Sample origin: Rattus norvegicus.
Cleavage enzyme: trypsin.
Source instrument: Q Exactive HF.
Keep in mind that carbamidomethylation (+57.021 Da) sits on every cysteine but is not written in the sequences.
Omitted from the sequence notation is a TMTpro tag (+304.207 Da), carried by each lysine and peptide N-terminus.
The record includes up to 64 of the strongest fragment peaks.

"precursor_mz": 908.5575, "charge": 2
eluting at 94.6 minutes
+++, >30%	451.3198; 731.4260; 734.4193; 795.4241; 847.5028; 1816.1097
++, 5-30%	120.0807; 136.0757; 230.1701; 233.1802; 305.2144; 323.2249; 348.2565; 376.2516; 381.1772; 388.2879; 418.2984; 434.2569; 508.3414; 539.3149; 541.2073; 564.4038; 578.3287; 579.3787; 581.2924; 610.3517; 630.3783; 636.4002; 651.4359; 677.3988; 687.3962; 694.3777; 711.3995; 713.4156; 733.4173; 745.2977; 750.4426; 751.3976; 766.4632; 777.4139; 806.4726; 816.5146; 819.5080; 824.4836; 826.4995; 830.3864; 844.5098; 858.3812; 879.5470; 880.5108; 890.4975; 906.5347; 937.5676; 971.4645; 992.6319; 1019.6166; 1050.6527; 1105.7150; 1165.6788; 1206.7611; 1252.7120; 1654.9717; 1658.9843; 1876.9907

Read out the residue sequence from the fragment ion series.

At charge 2+, a precursor m/z of 908.5575 gives a neutral mass of 1815.100 Da.

y-ion ladder, read starting at the C-terminus, from H2O plus a proton (19.018):
y1 451.3198: +432.3020 = K(+304.21)
y2 564.4038: +113.0840 = L/I
y3 651.4359: +87.0321 = S
y4 766.4632: +115.0273 = D
y5 879.5470: +113.0838 = L/I
y6 992.6319: +113.0849 = L/I
y7 1105.7150: +113.0831 = L/I
y8 1206.7611: +101.0461 = T
Delta (MH+ - last y): 609.35 = unidentified residues

b ions in order from the N-terminus, measured from a proton (1.007):
b1 376.2516: +375.2443 = A with the terminal +304.21
b2 539.3149: +163.0633 = Y
b3 610.3517: +71.0368 = A
b4 711.3995: +101.0478 = T
b5 824.4836: +113.0841 = L/I
b6 937.5676: +113.0840 = L/I
b7 1050.6527: +113.0851 = L/I
b8 1165.6788: +115.0261 = D
b9 1252.7120: +87.0332 = S
Delta (MH+ - H2O - last b): 545.39 = a gap (could be K(+304.21) + L/I, in either order)

We match the spectrum to AYATLILDSIK, calculated mass 1815.100 Da. Telling L from I takes more than these masses.

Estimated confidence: 0.99
Peak identities: 136.0757 [immonium Y]; 305.2144 [cleaved tag]; 348.2565 [a1]; 376.2516 [b1]; 451.3198 [y1]; 539.3149 [b2]; 564.4038 [y2]; 610.3517 [b3]; 651.4359 [y3]; 711.3995 [b4]; 766.4632 [y4]; 806.4726 [b5-H2O]; 824.4836 [b5]; 879.5470 [y5]; 937.5676 [b6]; 992.6319 [y6]; 1050.6527 [b7]; 1105.7150 [y7]; 1165.6788 [b8]; 1206.7611 [y8]; 1252.7120 [b9]; 1816.1097 [p]